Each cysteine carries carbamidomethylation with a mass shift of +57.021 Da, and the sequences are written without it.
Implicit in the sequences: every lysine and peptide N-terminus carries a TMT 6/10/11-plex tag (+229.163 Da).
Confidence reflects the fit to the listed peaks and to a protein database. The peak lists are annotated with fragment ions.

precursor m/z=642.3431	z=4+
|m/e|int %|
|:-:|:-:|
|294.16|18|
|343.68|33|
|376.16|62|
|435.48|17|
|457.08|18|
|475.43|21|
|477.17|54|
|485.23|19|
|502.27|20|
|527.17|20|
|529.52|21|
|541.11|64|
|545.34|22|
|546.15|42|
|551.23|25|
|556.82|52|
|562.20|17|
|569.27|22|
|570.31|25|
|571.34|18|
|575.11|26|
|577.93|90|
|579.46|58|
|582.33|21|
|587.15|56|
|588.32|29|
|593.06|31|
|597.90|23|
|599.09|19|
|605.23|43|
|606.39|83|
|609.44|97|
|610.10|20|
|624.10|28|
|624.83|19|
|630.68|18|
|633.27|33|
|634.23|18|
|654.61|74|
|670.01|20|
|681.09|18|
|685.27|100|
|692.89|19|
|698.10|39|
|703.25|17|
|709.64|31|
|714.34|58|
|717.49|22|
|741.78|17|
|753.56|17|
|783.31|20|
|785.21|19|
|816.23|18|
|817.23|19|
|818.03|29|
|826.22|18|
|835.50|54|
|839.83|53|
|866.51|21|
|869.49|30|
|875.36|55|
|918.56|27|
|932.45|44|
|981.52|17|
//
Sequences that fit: no reliable match
Precursor neutral mass: 2565.343 Da

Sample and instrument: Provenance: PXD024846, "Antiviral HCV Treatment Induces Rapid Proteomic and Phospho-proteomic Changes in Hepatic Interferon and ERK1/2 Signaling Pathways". Sampled organism(s): Homo sapiens. The sample: material: liver biopsy; clinical group: chronic hepatitis C virus infection; treatment: before and after direct-acting antiviral therapy mixed in TMT plex. The peptides were measured on Orbitrap Fusion. The fragment scans are low resolution (about ±0.5 m/z).